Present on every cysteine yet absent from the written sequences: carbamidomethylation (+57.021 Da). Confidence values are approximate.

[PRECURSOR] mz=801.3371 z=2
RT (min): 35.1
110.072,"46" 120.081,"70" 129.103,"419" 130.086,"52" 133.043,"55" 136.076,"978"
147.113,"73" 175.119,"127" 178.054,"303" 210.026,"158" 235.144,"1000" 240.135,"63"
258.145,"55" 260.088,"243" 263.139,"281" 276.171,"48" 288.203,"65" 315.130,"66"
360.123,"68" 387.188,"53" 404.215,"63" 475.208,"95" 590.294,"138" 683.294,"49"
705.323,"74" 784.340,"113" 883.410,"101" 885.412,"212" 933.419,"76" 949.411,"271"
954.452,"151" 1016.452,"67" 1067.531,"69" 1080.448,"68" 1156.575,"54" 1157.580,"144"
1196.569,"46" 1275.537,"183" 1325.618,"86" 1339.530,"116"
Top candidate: YVSGDMPM[Oxidation]DWQEK (prob. 95%)
Modifications: oxidation on M8; Formula: C69H100N16O24S2; Monoisotopic mass: 1600.6538 Da; Error: +3.7 ppm; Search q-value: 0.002
Peaks accounted for:
235.144 → a2
136.076 → immonium Y
129.103 → y1-H2O
263.139 → b2
949.411 → y7
260.088 → SGD internal
885.412 → y7-CH4SO
1275.537 → y11-CH4SO
590.294 → y4
1339.530 → y11
475.208 → y7 2+
705.323 → y5
147.113 → y1
360.123 → PM[Oxidation]D internal
1080.448 → y8
1016.452 → y8-CH4SO
404.215 → y3
258.145 → y2-H2O
387.188 → y3-NH3
130.086 → y1-NH3

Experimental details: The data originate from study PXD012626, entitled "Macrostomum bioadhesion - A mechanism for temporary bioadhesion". The sample is from Macrostomum lignano. Protease used: trypsin. MS/MS on Q Exactive, fragmentation by HCD.